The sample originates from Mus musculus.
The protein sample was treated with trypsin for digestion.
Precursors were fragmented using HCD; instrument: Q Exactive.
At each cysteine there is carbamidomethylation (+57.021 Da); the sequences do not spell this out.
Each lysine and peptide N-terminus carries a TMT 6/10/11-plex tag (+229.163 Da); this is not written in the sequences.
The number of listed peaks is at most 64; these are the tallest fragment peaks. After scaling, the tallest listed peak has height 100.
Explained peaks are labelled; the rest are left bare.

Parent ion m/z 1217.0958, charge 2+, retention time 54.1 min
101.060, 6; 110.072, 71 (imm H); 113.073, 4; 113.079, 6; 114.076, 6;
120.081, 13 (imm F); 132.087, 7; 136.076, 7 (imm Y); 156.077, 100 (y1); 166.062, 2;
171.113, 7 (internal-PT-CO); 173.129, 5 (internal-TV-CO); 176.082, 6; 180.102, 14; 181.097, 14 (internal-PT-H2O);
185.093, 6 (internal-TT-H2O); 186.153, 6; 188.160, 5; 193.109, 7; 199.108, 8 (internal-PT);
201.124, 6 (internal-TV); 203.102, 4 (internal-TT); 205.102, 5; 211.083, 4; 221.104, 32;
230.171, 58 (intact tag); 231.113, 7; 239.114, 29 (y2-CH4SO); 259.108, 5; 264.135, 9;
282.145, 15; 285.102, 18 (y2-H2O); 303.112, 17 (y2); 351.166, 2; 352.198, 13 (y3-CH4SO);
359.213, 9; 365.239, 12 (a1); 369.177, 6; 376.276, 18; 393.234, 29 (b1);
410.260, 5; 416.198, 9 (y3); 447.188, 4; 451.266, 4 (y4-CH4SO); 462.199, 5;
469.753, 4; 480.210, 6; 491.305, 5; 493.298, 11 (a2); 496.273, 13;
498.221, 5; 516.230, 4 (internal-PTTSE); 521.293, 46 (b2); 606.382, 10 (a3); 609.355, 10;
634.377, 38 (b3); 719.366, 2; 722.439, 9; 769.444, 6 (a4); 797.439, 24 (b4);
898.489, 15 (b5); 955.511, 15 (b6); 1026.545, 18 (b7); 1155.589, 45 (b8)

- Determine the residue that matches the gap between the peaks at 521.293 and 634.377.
  A gap of 113.084 fits leucine or isoleucine (L/I), residue mass 113.084.

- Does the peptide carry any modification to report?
  Yes, it has oxidation on M18.

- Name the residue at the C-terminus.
  Histidine (H).

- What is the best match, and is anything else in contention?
  YQLYTGAEPTTSEFTVLM[+15.9949]H [almost certain]

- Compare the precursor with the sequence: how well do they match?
  m/z calculated: 1217.0959. Resulting error: -0.1 ppm.

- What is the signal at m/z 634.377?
  The m/z 634.377 peak is b3, meaning the first 3 residues (YQL), charge 1+.

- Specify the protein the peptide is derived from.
  Sarcalumenin (Srl, Q7TQ48), residues 120 to 138.

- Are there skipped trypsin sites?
  No missed sites.